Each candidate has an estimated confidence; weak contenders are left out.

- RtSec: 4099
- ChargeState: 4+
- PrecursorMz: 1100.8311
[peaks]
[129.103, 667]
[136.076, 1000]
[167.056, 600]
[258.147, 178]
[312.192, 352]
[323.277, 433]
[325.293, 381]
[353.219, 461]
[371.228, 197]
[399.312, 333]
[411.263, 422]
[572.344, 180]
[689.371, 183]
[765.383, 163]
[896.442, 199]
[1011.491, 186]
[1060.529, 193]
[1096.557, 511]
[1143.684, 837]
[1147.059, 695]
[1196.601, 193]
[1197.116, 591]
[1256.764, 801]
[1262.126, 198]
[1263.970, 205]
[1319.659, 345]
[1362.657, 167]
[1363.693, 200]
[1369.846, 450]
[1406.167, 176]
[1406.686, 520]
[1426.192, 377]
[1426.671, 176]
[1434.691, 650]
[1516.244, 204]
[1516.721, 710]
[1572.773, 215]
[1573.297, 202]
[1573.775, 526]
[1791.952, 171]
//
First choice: GLSLLKPLGTYILYGSSNMVTGETKSFFSFAKSWWQVEK [highly likely, 90%]
Molecular formula: C207H311N47O57S; Calculated monoisotopic mass: 4399.2603 Da; Precursor mass error: +8.0 ppm; Bond coverage: 13 of 38; Protein match: Synaptic vesicle membrane protein VAT-1 homolog-like (VAT1L, Q9HCJ6); Precursor neutral mass: 4399.295 Da; Order not shown by the fragments: G1-S3, L5-Y11, S17-N18, G22-W34, W35-K39
Fragment matches:
- y1-H2O, 129.103
- Y immonium, 136.076
- b3, 258.147
- b4-H2O, 353.219
- b4, 371.228
- b11²⁺, 572.344
- y5, 689.371
- y18²⁺, 1096.557
- b11, 1143.684
- y19²⁺, 1147.059
- y20²⁺, 1196.601
- b12, 1256.764
- y21²⁺, 1262.126
- y23²⁺, 1362.657
- b13, 1369.846
- y24²⁺, 1406.167
- y25-NH3²⁺, 1426.192
- y25²⁺, 1434.691
- y26²⁺, 1516.244
- y27²⁺, 1572.773

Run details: The material is from Homo sapiens. Digestion protease: trypsin. Fragmented by HCD.